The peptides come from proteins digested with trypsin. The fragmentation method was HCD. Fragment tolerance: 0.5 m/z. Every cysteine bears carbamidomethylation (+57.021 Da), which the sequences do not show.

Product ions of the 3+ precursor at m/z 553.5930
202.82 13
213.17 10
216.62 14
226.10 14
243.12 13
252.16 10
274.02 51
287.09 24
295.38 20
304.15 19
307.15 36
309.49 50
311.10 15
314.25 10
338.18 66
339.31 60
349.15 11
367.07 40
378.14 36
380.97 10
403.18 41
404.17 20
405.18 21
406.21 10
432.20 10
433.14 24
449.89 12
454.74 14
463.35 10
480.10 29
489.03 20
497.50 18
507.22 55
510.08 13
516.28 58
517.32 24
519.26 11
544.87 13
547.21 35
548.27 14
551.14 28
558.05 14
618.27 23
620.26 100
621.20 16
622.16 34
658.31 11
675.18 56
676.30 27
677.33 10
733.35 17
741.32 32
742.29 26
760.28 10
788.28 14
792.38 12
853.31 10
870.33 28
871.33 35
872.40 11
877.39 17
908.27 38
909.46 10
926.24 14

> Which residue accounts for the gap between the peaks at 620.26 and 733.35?
Between the peaks lies a gap of 113.09, matching leucine or isoleucine (L/I), for which the residue mass is 113.08.

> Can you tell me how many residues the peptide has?
Residues: 15.

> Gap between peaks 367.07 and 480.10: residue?
The distance between the peaks is 113.03, which fits the residue mass of leucine or isoleucine (L/I), 113.08.

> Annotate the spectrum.
y2: 307.15
y3: 378.14
y4: 507.22
y5: 620.26
y6: 733.35
y8: 877.39
y9++: 519.26
b3: 367.07
b4: 480.10
b5: 551.14
b6: 622.16
b9: 926.24
b3-H2O: 349.15
y5 iso1: 621.20

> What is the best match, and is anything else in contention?
DNHIAACGSILEACK (0.99)

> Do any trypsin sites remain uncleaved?
No.

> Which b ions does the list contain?
b3, b4, b5, b6 and b9.

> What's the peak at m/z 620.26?
Identity of m/z 620.26: y5 - the last 5 residues (LEACK), charge 1+.